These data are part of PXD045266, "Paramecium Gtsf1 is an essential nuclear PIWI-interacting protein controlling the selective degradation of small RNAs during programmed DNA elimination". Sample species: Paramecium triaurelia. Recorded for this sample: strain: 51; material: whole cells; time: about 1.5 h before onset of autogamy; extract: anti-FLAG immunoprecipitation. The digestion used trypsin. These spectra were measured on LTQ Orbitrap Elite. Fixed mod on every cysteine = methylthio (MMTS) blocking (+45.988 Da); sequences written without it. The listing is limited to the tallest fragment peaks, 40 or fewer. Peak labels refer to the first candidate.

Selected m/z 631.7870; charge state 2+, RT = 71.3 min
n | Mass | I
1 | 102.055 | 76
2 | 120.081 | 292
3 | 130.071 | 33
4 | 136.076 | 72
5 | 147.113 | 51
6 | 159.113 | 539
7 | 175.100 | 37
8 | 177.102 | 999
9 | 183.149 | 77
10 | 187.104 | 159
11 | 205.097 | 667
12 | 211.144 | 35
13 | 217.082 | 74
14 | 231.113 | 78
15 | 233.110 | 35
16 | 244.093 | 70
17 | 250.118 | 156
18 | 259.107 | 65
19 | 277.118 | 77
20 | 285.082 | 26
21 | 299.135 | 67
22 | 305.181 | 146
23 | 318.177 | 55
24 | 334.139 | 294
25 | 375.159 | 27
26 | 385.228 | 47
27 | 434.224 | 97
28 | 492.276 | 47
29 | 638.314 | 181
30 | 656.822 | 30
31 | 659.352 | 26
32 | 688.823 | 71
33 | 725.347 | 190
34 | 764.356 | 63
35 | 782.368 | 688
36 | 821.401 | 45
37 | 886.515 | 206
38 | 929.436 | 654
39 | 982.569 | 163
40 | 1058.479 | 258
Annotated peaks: y1 147.113, y3 305.181, y4 434.224, y6 638.314, y7 725.347, y8 782.368, y9 929.436, y10 1058.479, b2 205.097, b3 334.139, y8-H2O 764.356, a2 177.102, internal-FE-H2O 259.107, internal-FE 277.118, Imm-E 102.055, Imm-F 120.081
Possible identities:
#1 GFEFGSGFEGTK (prob. 0.99)
Formula: C58H79N13O19 | Precursor error: -1.6 ppm | Intensity explained: 69% | Residues the ladder does not order: G1-F2, G7-F8, G10-T11